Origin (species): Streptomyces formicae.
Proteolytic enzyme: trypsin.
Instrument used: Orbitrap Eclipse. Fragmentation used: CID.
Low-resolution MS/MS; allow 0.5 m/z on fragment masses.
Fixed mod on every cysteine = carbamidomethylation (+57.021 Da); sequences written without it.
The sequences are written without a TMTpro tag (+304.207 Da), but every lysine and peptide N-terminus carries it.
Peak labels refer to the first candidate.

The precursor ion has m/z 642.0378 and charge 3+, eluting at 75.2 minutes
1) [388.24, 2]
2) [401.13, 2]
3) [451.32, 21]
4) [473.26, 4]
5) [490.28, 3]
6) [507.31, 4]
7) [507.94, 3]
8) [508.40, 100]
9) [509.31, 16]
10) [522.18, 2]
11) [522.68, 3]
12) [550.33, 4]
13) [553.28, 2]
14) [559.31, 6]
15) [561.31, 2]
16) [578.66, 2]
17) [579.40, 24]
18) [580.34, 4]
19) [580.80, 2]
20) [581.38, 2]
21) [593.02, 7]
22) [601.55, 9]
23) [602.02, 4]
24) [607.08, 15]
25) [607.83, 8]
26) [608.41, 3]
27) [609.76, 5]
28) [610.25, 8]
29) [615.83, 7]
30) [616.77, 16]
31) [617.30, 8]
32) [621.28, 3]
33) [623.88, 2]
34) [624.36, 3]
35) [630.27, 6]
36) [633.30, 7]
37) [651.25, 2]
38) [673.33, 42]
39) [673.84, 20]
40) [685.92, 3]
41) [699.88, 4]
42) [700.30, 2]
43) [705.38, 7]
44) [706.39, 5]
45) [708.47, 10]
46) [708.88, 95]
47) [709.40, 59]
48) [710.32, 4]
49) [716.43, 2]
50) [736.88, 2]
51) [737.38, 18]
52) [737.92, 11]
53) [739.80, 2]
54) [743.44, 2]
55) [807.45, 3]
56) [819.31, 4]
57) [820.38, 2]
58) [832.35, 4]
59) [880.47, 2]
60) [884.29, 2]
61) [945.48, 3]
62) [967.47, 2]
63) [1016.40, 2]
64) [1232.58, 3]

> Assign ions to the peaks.
451.32 -> y1+ | 508.40 -> y2+ | 579.40 -> y3+ | 807.45 -> y5+ | 832.35 -> b5+ | 945.48 -> b6+ | 473.26 -> b6++ | 559.31 -> b8++ | 1232.58 -> b9+ | 616.77 -> b9++ | 673.33 -> b10++ | 708.88 -> b11++ | 737.38 -> b12++ or y12-H2O++ | 509.31 -> y2+ isotope | 580.34 -> y3+ isotope

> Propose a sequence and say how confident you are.
QDVGQLATDLAGK
Reliability: confident, 99%
Next best: none close

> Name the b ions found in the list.
b5, b6, b8, b9, b10 and b11.

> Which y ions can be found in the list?
y1, y2, y3 and y5.

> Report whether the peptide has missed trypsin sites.
Missed sites: 0.